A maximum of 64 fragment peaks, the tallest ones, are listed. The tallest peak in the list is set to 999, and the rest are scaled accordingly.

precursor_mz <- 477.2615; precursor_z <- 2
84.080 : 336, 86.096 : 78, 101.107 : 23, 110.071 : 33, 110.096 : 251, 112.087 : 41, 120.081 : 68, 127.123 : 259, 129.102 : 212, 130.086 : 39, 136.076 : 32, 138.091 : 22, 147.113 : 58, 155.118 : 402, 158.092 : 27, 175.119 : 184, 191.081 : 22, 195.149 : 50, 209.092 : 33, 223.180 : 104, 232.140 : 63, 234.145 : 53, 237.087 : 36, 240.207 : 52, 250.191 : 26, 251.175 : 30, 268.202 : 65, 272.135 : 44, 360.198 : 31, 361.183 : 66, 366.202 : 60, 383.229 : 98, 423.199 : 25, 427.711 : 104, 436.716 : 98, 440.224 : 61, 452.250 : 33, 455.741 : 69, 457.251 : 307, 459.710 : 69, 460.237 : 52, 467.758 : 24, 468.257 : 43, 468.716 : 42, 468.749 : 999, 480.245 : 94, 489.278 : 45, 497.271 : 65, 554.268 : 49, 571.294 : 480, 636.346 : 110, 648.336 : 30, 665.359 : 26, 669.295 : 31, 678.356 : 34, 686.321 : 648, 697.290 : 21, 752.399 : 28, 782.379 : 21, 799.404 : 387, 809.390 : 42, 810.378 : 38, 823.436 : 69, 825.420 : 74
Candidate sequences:
1. [+26.0157]-KLDNPANR	90%
Calculated monoisotopic mass: 952.5090 Da | Error: -0.6 ppm | Explained intensity: 70% | Cleavages seen: 7 of 7 | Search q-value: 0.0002 | Neutral mass: 952.508 Da
Peak annotations: 468.749 precursor-17(2+), 686.321 y6, 571.294 y5, 155.118 b1, 799.404 y7, 84.080 imm(K-17), 457.251 y4, 127.123 a1, 175.119 y1, 383.229 b3, 480.245 b4-17, 86.096 imm(L/I), 268.202 b2, 497.271 b4, 440.224 y4-17, 366.202 b3-17, 240.207 a2, 554.268 y5-17, 272.135 y2-17, 468.257 precursor-18(2+), 112.087 imm(R-17), 669.295 y6-17, 360.198 y3, 251.175 b2-17, 648.336 b6-17, 158.092 y1-17, 665.359 b6, 250.191 b2-18, 101.107 imm(K), 782.379 y7-17

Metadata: The biological material was derived from Prevotella intermedia ATCC 25611 = DSM 20706. Sample details: strain: ATCC 25611; medium: brain-heart infusion and tryptic soy broth with hemin, vitamin K and cysteine; time: 24 h growth. Digestion was done with trypsin. Run on Orbitrap Fusion Lumos.